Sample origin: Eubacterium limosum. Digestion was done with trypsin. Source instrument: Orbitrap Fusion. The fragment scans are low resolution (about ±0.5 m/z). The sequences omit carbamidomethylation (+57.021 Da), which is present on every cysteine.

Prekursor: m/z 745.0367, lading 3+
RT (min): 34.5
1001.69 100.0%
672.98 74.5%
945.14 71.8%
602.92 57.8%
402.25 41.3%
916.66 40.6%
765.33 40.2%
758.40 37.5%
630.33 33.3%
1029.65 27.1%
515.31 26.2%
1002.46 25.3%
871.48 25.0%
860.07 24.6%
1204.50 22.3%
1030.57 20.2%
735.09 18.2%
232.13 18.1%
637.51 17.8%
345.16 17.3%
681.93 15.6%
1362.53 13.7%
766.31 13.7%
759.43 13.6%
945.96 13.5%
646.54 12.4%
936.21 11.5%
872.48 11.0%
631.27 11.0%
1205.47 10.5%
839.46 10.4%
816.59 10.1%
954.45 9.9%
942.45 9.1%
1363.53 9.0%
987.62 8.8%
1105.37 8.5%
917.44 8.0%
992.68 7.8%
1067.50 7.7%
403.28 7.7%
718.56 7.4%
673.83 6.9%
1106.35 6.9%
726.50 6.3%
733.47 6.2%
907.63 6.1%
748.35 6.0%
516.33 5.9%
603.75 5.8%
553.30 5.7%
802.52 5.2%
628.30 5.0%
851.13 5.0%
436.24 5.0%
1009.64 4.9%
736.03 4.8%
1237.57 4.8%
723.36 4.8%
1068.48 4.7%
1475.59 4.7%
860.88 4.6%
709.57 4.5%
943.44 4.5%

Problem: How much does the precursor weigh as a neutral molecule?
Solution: By the relation M = (m/z − 1.00728) × 3, M is 2232.088 Da.

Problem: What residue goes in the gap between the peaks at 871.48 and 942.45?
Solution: The gap is 70.97, which matches alanine (A), residue mass 71.04.

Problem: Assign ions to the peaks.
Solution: y2 at 232.13, y3 at 345.16, y4 at 402.25, y4 iso1 at 403.28, y8++ at 436.24, y5 at 515.31, y5 iso1 at 516.33, b10++ at 553.30, b11++ at 602.92, y6 at 630.33, y6 iso1 at 631.27, b12-H2O++ at 637.51, b12++ at 646.54, b13-H2O++ at 672.98, b13++ at 681.93, y14++ at 735.09, b7-NH3 at 748.35, y7 at 758.40, y7 iso1 at 759.43, b7 at 765.33, b7 iso1 at 766.31, b15++ at 802.52, y15++ at 816.59, b16++ at 860.07, y8 at 871.48, y8 iso1 at 872.48, b17-H2O++ at 907.63, b17++ at 916.66, b18-H2O++ at 936.21, y9 at 942.45, y9 iso1 at 943.44, b18++ at 945.14, b19-H2O++ at 992.68, b19++ at 1001.69, y10 at 1029.65, y10 iso1 at 1030.57, y20++ at 1067.50, b10 at 1105.37, b10 iso1 at 1106.35, b11 at 1204.50, b11 iso1 at 1205.47, b13 at 1362.53, b13 iso1 at 1363.53, b14 at 1475.59

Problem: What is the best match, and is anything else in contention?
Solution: VAGMNEYPENVSALQDLGIGR
Posterior probability: 0.99